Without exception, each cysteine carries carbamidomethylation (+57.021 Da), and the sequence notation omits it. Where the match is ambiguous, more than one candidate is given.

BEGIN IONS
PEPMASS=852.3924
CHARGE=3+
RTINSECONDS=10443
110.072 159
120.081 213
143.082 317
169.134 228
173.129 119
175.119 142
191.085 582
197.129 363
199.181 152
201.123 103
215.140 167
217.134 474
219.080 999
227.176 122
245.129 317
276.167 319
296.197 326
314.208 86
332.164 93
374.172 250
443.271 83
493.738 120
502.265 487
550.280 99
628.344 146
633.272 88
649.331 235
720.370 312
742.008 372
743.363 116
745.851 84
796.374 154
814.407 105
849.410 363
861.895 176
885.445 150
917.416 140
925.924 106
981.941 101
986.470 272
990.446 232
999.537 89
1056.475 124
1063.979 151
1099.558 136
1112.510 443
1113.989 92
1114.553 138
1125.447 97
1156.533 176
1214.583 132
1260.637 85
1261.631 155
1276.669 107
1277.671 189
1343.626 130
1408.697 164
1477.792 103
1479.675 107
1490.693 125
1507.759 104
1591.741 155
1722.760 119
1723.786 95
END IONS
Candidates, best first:
* SMIPFEQMTFEDLHEAFPETR (high)
Calculated mass: 2554.1508 Da
Mass error: +1.8 ppm
Share of listed intensity explained: 64%
Species: Gallus gallus
Measured neutral mass: 2554.155 Da
Peak annotations: 175.12 y_1, 276.17 y_2, 502.27 y_4, 649.33 y_5, 720.37 y_6, 849.41 y_7, 986.47 y_8, 493.74 y_8^2, 1099.56 y_9, 550.28 y_9^2, 1214.58 y_10, 1343.63 y_11, 1490.69 y_12, 745.85 y_12^2, 1591.74 y_13, 796.37 y_13^2, 861.90 y_14^2, 925.92 y_15^2, 990.45 y_16^2, 1063.98 y_17^2, 1112.51 y_18^2, 742.01 y_18^3, 219.08 b_2, 332.16 b_3, 917.42 y_15-NH3^2, 981.94 y_16-NH3^2, 191.09 a_2, 217.13 int(PF-CO), 245.13 int(PF), 374.17 int(PFE), 633.27 int(PFEQM), 110.07 imm. H, 120.08 imm. F

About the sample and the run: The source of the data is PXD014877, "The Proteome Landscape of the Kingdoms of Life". Proteins were cut into peptides with trypsin. Recorded with HCD fragmentation (instrument: Q Exactive).